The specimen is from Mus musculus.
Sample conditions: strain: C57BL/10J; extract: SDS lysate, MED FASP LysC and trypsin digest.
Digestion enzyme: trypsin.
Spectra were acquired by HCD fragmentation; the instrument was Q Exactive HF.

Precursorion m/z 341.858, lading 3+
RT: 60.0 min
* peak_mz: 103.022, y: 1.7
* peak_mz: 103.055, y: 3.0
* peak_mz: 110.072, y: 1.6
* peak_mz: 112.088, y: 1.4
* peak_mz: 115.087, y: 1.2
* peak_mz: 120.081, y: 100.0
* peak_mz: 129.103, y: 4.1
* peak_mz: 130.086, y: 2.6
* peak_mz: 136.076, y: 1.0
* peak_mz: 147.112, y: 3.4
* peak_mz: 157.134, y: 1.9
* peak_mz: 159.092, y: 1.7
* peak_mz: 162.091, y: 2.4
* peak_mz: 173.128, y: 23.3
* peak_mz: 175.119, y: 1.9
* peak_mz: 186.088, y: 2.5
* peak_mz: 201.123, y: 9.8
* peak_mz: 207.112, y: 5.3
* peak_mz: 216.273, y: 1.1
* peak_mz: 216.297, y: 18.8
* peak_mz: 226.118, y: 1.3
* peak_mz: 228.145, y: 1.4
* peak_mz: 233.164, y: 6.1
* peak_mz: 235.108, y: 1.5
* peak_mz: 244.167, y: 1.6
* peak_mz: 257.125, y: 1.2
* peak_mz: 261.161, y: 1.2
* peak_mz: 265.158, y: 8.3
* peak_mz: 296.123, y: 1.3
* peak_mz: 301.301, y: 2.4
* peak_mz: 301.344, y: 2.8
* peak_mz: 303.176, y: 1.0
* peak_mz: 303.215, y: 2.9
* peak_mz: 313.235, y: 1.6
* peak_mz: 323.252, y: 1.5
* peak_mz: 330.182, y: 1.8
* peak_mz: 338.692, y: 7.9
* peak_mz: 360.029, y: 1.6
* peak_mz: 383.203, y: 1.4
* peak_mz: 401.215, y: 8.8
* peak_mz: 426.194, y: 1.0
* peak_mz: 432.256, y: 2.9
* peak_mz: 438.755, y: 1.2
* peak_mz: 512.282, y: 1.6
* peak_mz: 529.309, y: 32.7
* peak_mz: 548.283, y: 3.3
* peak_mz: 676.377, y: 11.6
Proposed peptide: FSLFPERK
P(correct): 0.99
PTMs: none; Monoisotopic mass: 1022.5549 Da; Intensity explained: 77%; Cleavages seen: 7 of 7; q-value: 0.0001
Peak labels: imm R-NH3 at 112.09 | imm F at 120.08 | y(1)-H2O at 129.10 | y(1)-NH3 at 130.09 | y(1) at 147.11 | SL-CO internal at 173.13 | SL internal at 201.12 | a(2) at 207.11 | LF-CO internal at 233.16 | b(2) at 235.11 | LF internal at 261.16 | y(4) 2+ at 265.16 | y(2) at 303.22 | b(3)-H2O at 330.18 | y(5) 2+ at 338.69 | PER internal at 383.20 | y(3) at 432.26 | y(7) 2+ at 438.76 | y(4)-NH3 at 512.28 | y(4) at 529.31 | y(5) at 676.38